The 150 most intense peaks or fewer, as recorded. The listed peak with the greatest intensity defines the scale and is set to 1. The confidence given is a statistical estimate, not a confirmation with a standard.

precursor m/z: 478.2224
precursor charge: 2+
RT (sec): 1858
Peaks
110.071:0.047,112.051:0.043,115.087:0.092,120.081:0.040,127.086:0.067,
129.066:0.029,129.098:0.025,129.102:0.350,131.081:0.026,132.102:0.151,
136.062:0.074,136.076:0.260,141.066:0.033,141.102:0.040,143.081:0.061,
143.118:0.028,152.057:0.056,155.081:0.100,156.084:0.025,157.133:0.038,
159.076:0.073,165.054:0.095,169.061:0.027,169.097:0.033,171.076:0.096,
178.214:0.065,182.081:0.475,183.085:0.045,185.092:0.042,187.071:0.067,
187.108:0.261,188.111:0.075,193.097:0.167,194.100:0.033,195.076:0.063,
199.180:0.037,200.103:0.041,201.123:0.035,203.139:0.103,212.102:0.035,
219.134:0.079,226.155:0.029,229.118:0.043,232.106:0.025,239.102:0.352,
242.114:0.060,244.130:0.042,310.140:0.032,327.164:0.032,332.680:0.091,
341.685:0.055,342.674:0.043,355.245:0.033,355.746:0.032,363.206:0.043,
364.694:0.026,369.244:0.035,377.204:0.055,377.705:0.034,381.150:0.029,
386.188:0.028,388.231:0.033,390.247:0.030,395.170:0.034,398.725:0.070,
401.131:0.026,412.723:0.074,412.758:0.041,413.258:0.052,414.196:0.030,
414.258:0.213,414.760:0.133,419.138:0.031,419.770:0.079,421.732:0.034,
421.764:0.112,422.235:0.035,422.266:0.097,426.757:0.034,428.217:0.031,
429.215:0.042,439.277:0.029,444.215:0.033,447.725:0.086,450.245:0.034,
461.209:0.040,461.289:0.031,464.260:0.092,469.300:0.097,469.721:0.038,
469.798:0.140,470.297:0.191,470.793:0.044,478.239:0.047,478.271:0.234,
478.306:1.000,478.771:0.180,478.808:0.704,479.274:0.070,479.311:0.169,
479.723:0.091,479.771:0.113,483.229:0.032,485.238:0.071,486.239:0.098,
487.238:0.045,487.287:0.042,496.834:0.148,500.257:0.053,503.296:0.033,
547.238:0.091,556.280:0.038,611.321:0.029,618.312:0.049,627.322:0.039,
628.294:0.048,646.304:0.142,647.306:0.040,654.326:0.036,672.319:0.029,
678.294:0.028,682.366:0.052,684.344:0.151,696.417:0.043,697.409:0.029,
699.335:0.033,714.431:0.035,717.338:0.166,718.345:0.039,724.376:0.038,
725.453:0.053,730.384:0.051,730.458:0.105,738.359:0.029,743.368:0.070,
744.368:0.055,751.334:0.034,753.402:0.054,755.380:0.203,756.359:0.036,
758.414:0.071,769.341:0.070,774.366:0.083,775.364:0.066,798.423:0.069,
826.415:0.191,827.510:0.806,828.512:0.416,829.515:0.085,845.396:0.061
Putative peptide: KSDSEVAGY
Conf.: good
Calculated mass: 954.4294 Da | Mass error: +0.8 ppm | Share of listed intensity explained: 14% | Bonds covered: 4 of 8 | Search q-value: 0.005 | Protein: Probable serine carboxypeptidase CPVL (CPVL, Q9H3G5)
Fragment matches:
imm. Y	136.076
y(1)	182.081
y(1) iso1	183.085
y(2)	239.102
y(3)	310.140
b(5)	547.238
a(6)	618.312
b(6)-H2O	628.294
b(6)	646.304
b(6) iso1	647.306
b(7)-H2O	699.335
b(7)	717.338
b(7) iso1	718.345
b(8)-H2O	756.359
b(8)	774.366
b(8) iso1	775.364

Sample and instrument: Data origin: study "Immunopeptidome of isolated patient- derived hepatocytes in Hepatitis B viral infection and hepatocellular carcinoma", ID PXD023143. Sample species: Homo sapiens. The sample: extract: HLA-I bound peptides (immunoprecipitation). These peptides were analyzed without prior protease digestion. Mass spectrometer Orbitrap Fusion Lumos, fragmentation HCD.